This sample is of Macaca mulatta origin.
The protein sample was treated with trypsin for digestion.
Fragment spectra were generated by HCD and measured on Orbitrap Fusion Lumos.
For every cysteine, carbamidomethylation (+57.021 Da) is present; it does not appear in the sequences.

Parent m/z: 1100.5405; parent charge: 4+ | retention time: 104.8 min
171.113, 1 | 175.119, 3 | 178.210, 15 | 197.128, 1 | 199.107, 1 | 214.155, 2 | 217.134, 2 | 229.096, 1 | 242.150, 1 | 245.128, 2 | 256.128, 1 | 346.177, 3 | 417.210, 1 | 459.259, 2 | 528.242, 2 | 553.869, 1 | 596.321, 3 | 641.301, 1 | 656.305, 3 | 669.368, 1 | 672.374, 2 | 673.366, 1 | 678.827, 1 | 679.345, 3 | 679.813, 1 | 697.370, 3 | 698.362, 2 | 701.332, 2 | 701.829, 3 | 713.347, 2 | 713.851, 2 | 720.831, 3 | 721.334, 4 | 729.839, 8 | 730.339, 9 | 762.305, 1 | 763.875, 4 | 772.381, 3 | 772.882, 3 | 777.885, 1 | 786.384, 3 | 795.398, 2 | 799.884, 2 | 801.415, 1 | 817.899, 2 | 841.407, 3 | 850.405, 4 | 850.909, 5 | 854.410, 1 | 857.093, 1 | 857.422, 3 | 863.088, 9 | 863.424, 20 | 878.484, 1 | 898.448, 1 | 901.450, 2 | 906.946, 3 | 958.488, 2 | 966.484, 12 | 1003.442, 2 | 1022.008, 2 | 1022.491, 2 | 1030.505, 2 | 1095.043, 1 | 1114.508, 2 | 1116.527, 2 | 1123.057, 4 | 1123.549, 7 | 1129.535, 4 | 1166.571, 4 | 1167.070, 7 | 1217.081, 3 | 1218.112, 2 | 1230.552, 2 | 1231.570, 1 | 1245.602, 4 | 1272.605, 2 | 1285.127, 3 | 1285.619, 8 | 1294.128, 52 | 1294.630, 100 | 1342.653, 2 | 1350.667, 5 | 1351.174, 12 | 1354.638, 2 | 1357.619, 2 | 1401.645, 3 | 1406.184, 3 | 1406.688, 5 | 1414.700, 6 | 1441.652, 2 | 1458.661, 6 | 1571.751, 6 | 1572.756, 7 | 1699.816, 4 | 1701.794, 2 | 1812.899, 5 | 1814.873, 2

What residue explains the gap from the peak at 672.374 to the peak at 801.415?
Here the gap is 129.041, a match for glutamate (E) with its residue mass of 129.043.

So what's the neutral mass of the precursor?
First m/z − 1.00728, then × 4: 4398.133 Da.

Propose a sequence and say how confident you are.
TPFITHPGYDTGNGIQLPGTSGQQPTVGQQMIFEEHGFRR
Estimated confidence: 98%

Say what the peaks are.
171.113,a2
175.119,y1
199.107,b2
214.155,int IQ-CO
217.134,int PF-CO
229.096,int GNG
242.150,int IQ
245.128,int PF
256.128,int PGT
346.177,b3
459.259,b4
528.242,int PGTSGQ
596.321,int PFITH
672.374,y5
679.345,b6-H2O
697.370,b6
701.332,b13²⁺
701.829,b13²⁺ 13C
720.831,b14-H2O²⁺
721.334,b14-NH3²⁺
729.839,b14²⁺
730.339,b14²⁺ 13C
786.384,b15²⁺
801.415,y6
817.899,y13²⁺
841.407,b16-H2O²⁺
850.405,b16²⁺
850.909,b16²⁺ 13C
863.088,y23³⁺
863.424,y23³⁺ 13C
898.448,b17-NH3²⁺
906.946,b17²⁺
966.484,y16²⁺
1022.008,y17-NH3²⁺
1030.505,y17²⁺
1123.057,y19²⁺
1123.549,y19²⁺ 13C
1129.535,b10
1166.571,y20²⁺
1167.070,y20²⁺ 13C
1217.081,y21²⁺
1245.602,y22²⁺
1285.127,y23-H2O²⁺
1285.619,y23-NH3²⁺
1294.128,y23²⁺
1294.630,y23²⁺ 13C
1350.667,y24²⁺
1351.174,y24²⁺ 13C
1401.645,b13
1406.184,y25-NH3²⁺
1406.688,y25-NH3²⁺ 13C
1414.700,y25²⁺
1441.652,b14-NH3
1458.661,b14
1571.751,b15
1572.756,b15 13C
1699.816,b16
1812.899,b17

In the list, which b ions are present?
b2, b3, b4, b6, b10, b13, b14, b15, b16 and b17.

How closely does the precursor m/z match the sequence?
+2.0 ppm, based on a calculated m/z of 1100.5383.

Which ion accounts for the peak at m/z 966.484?
m/z 966.484 represents y16²⁺, namely the last 16 residues (PTVGQQMIFEEHGFRR), charge 2+.